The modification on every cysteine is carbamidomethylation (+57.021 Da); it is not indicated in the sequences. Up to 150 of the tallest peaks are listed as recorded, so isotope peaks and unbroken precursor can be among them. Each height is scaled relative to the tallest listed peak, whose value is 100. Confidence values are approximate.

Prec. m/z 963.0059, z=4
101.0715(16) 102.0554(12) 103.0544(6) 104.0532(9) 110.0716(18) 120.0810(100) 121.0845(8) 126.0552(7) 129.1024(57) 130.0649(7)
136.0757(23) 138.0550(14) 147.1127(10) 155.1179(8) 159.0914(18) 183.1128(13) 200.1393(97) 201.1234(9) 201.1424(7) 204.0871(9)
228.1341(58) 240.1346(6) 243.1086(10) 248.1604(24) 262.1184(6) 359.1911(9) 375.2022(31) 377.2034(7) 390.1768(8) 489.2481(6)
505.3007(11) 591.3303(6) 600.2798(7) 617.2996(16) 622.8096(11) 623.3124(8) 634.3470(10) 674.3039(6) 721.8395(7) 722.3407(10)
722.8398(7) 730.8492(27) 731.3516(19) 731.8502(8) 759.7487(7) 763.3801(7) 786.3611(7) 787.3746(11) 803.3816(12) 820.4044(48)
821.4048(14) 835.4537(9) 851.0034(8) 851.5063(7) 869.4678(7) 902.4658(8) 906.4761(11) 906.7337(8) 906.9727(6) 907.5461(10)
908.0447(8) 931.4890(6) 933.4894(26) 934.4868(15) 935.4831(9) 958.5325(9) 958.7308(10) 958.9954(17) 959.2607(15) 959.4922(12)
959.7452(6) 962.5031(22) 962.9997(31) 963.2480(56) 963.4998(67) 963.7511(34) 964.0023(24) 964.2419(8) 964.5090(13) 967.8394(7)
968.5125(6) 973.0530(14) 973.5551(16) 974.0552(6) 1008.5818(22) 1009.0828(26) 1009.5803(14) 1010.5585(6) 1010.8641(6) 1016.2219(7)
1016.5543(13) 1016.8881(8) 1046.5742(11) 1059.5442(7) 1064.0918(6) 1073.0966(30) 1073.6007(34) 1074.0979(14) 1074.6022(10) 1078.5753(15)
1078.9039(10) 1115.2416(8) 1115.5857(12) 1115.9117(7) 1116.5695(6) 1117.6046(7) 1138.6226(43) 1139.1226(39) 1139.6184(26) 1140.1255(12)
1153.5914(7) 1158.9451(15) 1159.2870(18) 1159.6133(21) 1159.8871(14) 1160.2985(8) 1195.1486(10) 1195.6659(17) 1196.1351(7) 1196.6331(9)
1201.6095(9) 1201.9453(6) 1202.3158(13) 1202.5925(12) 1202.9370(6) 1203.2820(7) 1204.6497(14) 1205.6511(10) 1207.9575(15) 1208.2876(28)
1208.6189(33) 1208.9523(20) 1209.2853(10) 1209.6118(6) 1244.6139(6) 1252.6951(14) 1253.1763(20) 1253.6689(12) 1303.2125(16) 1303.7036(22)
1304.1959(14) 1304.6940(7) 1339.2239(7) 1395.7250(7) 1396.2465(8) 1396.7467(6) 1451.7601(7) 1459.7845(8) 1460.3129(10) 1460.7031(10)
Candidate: NLFNQWKQNATDIMEAMLKRLVSALIGEEKETK
ID confidence: 0.99
PTMs: none | Formula: C169H278N46O52S2 | Backbone bonds with an ion: 27 of 32 | Observed mass: 3847.994 Da
Peak annotations: 147.1127 is y1 +K | 248.1604 is y2 +T | 377.2034 is y3 +E | 505.3007 is y4 +K | 634.3470 is y5 +E | 763.3801 is y6 +E | 820.4044 is y7 +G | 933.4894 is y8 +I | 1046.5742 is y9 +L | 1117.6046 is y10 +A | 1204.6497 is y11 +S | 851.0034 is y15^2+ | 907.5461 is y16^2+ +L | 973.0530 is y17^2+ +M | 1008.5818 is y18^2+ +A | 1073.0966 is y19^2+ +E | 1138.6226 is y20^2+ +M | 1195.1486 is y21^2+ +I | 1252.6951 is y22^2+ +D | 835.4537 is y22^3+ | 1303.2125 is y23^2+ +T | 1395.7250 is y25^2+ +NA | 1459.7845 is y26^2+ +Q | 1016.2219 is y27^3+ +K | 1158.9451 is y30^3+ +NQW | 1207.9575 is y31^3+ +F | 228.1341 is b2 +NL | 375.2022 is b3 +F | 489.2481 is b4 +N | 617.2996 is b5 +Q | 803.3816 is b6 +W | 931.4890 is b7 +K | 1059.5442 is b8 +Q | 1244.6139 is b10 +NA | 622.8096 is b10^2+ | 1460.7031 is b12 +TD | 730.8492 is b12^2+ | 1010.5585 is b26^3+ | 129.1024 is y1-18 | 359.1911 is y3-18 | 1064.0918 is y19-18^2+ | 600.2798 is b5-17 | 786.3611 is b6-17 | 721.8395 is b12-18^2+ | 722.3407 is b12-17^2+ | 200.1393 is a2 | 958.7308 is parent-17^4+ | 243.1086 is internal NQ | 262.1184 is internal FN | 390.1768 is internal FNQ | 101.0715 is imm Q | 102.0554 is imm E | 104.0532 is imm M | 120.0810 is imm F | 159.0914 is imm W | 121.0845 is imm F 13C | 201.1424 is a2 13C | 623.3124 is b10^2+ 13C | 722.8398 is b12-17^2+ 13C | 731.3516 is b12^2+ 13C | 731.8502 is b12^2+ 13C2 | 821.4048 is y7 13C | 851.5063 is y15^2+ 13C | 908.0447 is y16^2+ 13C | 934.4868 is y8 13C | 935.4831 is y8 13C2 | 973.5551 is y17^2+ 13C | 974.0552 is y17^2+ 13C2 | 1009.0828 is y18^2+ 13C | 1009.5803 is y18^2+ 13C2 | 1016.5543 is y27^3+ 13C | 1016.8881 is y27^3+ 13C2 | 1073.6007 is y19^2+ 13C | 1074.0979 is y19^2+ 13C2 | 1074.6022 is y19^2+ 13C3 | 1139.1226 is y20^2+ 13C | 1139.6184 is y20^2+ 13C2 | 1140.1255 is y20^2+ 13C3 | 1159.2870 is y30^3+ 13C | 1159.6133 is y30^3+ 13C2 | 1205.6511 is y11 13C | 1208.2876 is y31^3+ 13C | 1208.6189 is y31^3+ 13C2 | 1208.9523 is y31^3+ 13C3 | 1303.7036 is y23^2+ 13C | 1304.1959 is y23^2+ 13C2 | 1304.6940 is y23^2+ 13C3

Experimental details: The sample analysed here came from Homo sapiens. Experimental condition: material: ejaculated spermatozoa. Proteins were cut into peptides with trypsin. Spectra were acquired by HCD fragmentation.